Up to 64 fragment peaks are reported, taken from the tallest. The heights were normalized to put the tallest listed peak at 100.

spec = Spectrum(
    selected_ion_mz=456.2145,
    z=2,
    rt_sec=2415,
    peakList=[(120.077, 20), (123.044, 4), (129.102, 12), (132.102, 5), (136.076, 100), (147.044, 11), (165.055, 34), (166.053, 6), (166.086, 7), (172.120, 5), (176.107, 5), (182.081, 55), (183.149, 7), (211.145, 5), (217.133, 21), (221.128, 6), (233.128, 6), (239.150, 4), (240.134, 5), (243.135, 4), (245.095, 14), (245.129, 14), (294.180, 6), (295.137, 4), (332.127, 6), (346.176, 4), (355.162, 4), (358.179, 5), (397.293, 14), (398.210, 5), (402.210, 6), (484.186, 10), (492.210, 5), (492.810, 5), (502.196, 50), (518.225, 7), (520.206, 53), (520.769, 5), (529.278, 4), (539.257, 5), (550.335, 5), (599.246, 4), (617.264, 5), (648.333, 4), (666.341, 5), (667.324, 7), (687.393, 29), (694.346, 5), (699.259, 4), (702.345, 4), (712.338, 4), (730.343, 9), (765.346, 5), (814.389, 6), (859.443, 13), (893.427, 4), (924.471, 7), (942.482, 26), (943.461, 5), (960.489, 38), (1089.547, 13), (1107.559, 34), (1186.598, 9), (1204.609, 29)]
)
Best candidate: M[+15.9949]PSSTPLY
Confidence: 0.98
PTMs: oxidation on M1; Elemental formula: C40H62N8O14S; Monoisotopic mass: 910.4106 Da; Matched intensity: 39%; Cleavages seen: 5 of 7; Measured neutral mass: 910.414 Da; Order not shown by the fragments: M1-P2, S4-T5
Peak assignments: 136.076 (imm. Y), 182.081 (y1), 245.095 (b2), 332.127 (b3), 355.162 (b4-CH4SO), 492.210 (a5), 502.196 (b5-H2O), 520.206 (b5), 599.246 (b6-H2O), 617.264 (b6), 666.341 (b7-CH4SO), 667.324 (y6), 702.345 (a7), 712.338 (b7-H2O), 730.343 (b7)
Probably mixed in: YPFTGDHKQKF, 3+, precursor 456.56. Ions: 166.086 (y1), 294.180 (y2), 550.335 (y4), 687.393 (y5), 859.443 (y7), 960.489 (y8), 1107.559 (y9), 1204.609 (y10)

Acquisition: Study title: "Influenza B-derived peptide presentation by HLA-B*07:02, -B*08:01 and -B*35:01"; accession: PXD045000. Sample from Homo sapiens. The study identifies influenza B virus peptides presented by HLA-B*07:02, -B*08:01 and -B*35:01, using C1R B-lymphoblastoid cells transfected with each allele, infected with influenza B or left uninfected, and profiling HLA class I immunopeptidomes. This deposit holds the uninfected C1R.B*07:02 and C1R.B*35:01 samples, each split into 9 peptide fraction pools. No protease step here; the peptides were measured undigested. The instrument was Q Exactive.